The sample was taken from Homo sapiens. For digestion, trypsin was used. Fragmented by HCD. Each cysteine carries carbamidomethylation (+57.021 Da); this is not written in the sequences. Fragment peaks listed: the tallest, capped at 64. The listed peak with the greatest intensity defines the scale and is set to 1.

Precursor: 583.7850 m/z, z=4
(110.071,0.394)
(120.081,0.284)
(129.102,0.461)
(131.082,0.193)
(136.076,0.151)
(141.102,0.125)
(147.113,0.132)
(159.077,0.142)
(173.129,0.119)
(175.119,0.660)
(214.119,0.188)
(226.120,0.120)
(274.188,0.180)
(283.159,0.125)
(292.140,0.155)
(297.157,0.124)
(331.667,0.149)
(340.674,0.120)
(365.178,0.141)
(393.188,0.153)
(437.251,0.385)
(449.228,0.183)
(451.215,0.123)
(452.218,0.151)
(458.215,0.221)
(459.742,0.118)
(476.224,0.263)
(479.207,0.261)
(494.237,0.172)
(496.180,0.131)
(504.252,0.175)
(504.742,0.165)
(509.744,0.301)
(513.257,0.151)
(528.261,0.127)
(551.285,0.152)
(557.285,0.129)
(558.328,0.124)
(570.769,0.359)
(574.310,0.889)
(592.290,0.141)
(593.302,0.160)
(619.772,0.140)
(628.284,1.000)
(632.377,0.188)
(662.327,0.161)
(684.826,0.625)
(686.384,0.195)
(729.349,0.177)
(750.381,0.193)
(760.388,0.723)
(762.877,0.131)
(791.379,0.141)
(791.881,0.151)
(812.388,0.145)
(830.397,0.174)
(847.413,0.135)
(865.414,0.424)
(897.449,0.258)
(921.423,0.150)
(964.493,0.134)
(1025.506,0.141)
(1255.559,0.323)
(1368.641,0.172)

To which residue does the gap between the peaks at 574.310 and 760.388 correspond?
gap=186.078; residue=tryptophan (W); residue mass=186.079

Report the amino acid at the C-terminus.
Arginine, R.

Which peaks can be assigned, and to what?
[(175.12, "y1"), (274.19, "y2"), (437.25, "y3"), (574.31, "y4"), (760.39, "y5"), (897.45, "y6"), (449.23, "y6^2"), (1025.51, "y7"), (513.26, "y7^2"), (570.77, "y8^2"), (1255.56, "y9"), (628.28, "y9^2"), (1368.64, "y10"), (684.83, "y10^2"), (762.88, "y12^2"), (791.38, "y13^2"), (292.14, "b3"), (393.19, "b4"), (494.24, "b5"), (593.30, "b6"), (297.16, "b6^2"), (340.67, "b7^2"), (865.41, "b10"), (964.49, "b11"), (557.29, "y4-NH3"), (504.74, "y7-NH3^2"), (619.77, "y9-NH3^2"), (476.22, "b5-H2O"), (662.33, "b7-H2O"), (331.67, "b7-H2O^2"), (847.41, "b10-H2O"), (131.08, "internal SA-CO"), (159.08, "internal SA"), (214.12, "internal GGV"), (496.18, "internal N[+0.9840]DQH"), (110.07, "H immonium"), (136.08, "Y immonium"), (791.88, "y13^2 isotope")]

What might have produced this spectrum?
PGHTTVSAGGVLN[+0.9840]DQHWHYVR (99%)

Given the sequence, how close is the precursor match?
The mass error is -1.5 ppm, as the calculated m/z is 583.7859.

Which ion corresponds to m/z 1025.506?
m/z 1025.506 is assigned as y7, that is, the last 7 residues (QHWHYVR), charge 1+.

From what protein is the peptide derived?
Contactin-associated protein 1 (CNTNAP1, P78357), residues 247 to 267.